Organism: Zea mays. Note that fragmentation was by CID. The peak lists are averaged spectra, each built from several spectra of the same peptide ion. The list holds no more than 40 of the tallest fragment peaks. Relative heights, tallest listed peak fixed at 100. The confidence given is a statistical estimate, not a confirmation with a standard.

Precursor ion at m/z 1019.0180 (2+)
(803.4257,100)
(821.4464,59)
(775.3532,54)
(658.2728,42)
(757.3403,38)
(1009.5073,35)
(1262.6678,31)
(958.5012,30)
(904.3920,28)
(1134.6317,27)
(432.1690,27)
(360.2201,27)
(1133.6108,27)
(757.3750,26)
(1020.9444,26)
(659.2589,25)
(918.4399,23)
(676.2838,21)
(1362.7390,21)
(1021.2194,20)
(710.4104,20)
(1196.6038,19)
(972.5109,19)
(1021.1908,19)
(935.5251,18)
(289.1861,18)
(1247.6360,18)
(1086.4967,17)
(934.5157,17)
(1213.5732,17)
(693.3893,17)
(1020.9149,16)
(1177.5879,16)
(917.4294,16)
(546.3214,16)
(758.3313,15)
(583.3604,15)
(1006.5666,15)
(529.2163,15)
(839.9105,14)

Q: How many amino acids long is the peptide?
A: 19 residues.

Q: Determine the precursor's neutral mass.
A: Take the m/z, subtract 1.00728, multiply what remains by 2, and you get 2036.021 Da.

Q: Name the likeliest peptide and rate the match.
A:
1. ESTNPFVEQAIQFSVAAAK: 99%

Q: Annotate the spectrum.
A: 289.1861 [y3 +AAK]; 360.2201 [y4 +A]; 546.3214 [y6 +SV]; 693.3893 [y7 +F]; 821.4464 [y8 +Q]; 934.5157 [y9 +I]; 1133.6108 [y11 +QA]; 1262.6678 [y12 +E]; 803.4257 [y15++ +PFV]; 432.1690 [b4]; 529.2163 [b5 +P]; 676.2838 [b6 +F]; 775.3532 [b7 +V]; 904.3920 [b8 +E]; 658.2728 [b6-H2O]; 659.2589 [b6-NH3]; 757.3403 [b7-H2O]; 758.3313 [b7-NH3]; 1086.4967 [b10-NH3]; 935.5251 [y9 M+1]; 1134.6317 [y11 M+1]